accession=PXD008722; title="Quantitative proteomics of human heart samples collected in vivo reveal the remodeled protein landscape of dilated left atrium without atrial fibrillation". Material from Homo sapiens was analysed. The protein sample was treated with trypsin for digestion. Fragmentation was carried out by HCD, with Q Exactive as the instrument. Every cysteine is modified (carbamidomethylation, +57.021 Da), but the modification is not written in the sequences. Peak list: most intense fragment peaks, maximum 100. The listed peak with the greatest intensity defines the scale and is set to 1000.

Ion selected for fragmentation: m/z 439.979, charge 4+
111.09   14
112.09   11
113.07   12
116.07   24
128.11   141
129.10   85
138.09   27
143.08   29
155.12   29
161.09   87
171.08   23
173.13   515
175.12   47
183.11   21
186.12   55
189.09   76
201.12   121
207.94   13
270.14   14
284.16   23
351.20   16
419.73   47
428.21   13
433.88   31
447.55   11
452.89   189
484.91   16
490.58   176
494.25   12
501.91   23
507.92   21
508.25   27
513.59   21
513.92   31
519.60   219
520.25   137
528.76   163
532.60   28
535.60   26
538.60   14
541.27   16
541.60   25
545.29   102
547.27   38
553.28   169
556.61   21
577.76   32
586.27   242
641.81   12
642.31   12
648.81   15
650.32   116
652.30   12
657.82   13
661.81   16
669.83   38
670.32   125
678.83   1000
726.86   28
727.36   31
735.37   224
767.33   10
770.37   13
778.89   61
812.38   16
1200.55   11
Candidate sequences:
  VTSLGKDW[+31.9898]HRPCLR [high]
PTMs: dioxidation on W8; Calculated monoisotopic mass: 1755.8839 Da; Cleavages seen: 11 of 13; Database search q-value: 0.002; Protein: Cysteine-rich protein 2 (CRIP2, P52943); Protein positions: 139-152; Precursor neutral mass: 1755.887 Da; Stretches of unproven order: P11-L13
Identified fragments:
y1 175.12
y4 545.29
y6++ 419.73
y8++ 586.27
y9++ 650.32
y9+++ 433.88
y10++ 678.83
y10+++ 452.89
y11++ 735.37
y11+++ 490.58
y12++ 778.89
y12+++ 519.60
y13+++ 553.28
b2 201.12
b7++ 351.20
b9++ 528.76
y8-NH3++ 577.76
y9-NH3++ 641.81
y10-H2O++ 669.83
y10-NH3++ 670.32
y11-NH3++ 726.86
y12-NH3++ 770.37
b2-H2O 183.11
b3-H2O 270.14
b9-NH3++ 520.25
a2 173.13
int. TS-CO 161.09
int. TS-H2O 171.08
int. GK 186.12
int. TS 189.09
immonium R-NH3 112.09
y9-NH3++ iso1 642.31
y11-NH3++ iso1 727.36